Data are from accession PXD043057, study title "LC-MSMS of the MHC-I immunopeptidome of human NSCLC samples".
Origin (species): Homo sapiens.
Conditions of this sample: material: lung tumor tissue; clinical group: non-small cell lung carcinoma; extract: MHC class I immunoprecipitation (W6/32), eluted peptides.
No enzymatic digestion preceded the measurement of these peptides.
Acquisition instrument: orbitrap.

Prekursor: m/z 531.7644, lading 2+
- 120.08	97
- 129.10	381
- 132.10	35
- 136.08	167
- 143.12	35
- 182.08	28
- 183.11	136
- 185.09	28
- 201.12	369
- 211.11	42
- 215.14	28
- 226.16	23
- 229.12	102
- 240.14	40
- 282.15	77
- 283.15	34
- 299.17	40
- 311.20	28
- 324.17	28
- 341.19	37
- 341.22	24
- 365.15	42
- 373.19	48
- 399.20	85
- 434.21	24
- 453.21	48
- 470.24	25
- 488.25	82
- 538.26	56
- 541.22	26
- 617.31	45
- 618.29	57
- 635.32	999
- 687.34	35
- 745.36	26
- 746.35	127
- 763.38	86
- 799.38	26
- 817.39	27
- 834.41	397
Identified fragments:
ion	m/z
y4	538.26
y5	635.32
y6	763.38
y7	834.41
b2	229.12
y3-NH3	434.21
y5-H2O	617.31
y5-NH3	618.29
y6-H2O	745.36
y6-NH3	746.35
y6-H2O++	373.19
y7-NH3	817.39
b2-H2O	211.11
b3-H2O	282.15
a2	201.12
PS internal	185.09
VAQ internal	299.17
PSR internal	341.19
PSRE internal	470.24
immonium F	120.08
Leading candidate: EVAQPSREF (very high, 99%)
PTMs: none | Molecular formula: C46H71N13O16 | Precursor error: +0.1 ppm | Matched intensity: 67% | Taxon: Homo sapiens | Precursor neutral mass: 1061.514 Da | Order taken from the database: E1-V2, S6-F9